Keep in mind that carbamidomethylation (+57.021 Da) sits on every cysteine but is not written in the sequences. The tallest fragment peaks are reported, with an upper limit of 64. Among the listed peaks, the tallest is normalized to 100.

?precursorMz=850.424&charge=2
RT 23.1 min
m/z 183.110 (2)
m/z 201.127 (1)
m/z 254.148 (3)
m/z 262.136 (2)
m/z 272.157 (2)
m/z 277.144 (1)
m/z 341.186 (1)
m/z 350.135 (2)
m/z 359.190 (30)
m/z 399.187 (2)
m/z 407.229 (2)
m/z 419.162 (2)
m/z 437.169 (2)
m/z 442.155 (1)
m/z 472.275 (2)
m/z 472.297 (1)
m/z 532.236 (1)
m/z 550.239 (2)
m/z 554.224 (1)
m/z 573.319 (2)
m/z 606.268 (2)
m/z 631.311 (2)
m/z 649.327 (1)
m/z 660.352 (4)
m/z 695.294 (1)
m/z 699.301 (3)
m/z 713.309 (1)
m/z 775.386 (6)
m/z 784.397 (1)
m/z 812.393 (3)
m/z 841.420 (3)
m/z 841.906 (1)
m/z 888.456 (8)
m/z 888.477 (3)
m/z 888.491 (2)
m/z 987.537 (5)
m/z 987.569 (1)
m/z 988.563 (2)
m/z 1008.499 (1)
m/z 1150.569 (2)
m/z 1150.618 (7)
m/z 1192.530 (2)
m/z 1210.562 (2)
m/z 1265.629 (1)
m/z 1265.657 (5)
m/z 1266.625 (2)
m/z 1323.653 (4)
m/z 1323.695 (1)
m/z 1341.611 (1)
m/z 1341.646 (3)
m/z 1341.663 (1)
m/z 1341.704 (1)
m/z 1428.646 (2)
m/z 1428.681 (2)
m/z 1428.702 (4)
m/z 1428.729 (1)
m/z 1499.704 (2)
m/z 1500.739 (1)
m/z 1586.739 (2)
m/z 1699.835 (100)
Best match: ISAYDYVLDSTIPDK, near certain, 99%
Formula: C77H118N16O27
Calculated mass: 1698.8352 Da
Matched intensity: 76%
Cleavages seen: 13 of 14
Annotated peaks: 1699.835 -> p, 359.190 -> y3, 1150.618 -> y10, 775.386 -> y7, 987.537 -> y9, 660.352 -> y6, 1323.653 -> b12-H2O, 888.477 -> y8, 254.148 -> b3-H2O, 812.393 -> b7, 841.420 -> p-H2O++, 1210.562 -> b11-H2O, 472.275 -> y4, 1499.704 -> y13, 262.136 -> y2, 573.319 -> y5, 272.157 -> b3, 1586.739 -> y14, 183.110 -> b2-H2O, 350.135 -> AYD internal, 1428.681 -> y12, 695.294 -> b6-H2O, 713.309 -> b6, 1341.663 -> b12, 532.236 -> b5-H2O, 841.906 -> p-NH3++, 1265.629 -> y11, 201.127 -> b2, 341.186 -> y3-H2O

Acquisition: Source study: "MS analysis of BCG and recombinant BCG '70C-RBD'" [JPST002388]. The sample: organism: Mycobacterium bovis BCG; medium: Sauton medium; extract: SDS-PAGE gel band, in-gel trypsin digest. The enzyme used for digestion was trypsin. Instrument for these spectra: TripleTOF 5600.